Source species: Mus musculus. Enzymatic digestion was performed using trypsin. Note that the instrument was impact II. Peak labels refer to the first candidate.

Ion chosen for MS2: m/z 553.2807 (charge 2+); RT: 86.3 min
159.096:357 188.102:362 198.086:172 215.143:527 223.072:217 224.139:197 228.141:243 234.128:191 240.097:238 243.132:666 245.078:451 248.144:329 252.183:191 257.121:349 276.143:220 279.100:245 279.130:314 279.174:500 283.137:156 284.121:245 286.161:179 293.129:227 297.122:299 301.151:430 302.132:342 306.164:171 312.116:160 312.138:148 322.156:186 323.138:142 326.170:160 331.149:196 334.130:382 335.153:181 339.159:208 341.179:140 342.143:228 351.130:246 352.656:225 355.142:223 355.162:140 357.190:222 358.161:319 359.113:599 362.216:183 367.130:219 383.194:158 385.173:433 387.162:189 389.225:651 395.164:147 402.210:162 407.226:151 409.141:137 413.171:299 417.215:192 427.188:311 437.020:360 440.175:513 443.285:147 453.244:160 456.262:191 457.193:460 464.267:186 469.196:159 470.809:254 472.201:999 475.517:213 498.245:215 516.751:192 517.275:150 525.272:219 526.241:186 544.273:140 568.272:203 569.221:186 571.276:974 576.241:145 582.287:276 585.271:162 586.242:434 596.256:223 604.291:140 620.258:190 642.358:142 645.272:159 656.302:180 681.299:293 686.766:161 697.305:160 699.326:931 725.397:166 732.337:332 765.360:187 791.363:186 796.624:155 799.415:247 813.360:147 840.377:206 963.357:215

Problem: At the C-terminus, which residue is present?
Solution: Leucine or isoleucine, i.e. L/I.

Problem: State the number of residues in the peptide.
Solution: Peptide length = 9 residues.

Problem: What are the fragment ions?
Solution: 407.226 (y3 +QFL); 243.132 (b2 +IE); 358.161 (b3 +D); 472.201 (b4 +N); 571.276 (b5 +V); 699.326 (b6 +Q); 517.275 (y4-H2O); 544.273 (parent-H2O²⁺)

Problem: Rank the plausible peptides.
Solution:
1) IEDNVQQFL (prob. 98%)

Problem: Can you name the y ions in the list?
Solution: y3.

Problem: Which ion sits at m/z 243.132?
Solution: For m/z 243.132, the assignment is b2: the first 2 residues (IE), charge 1+.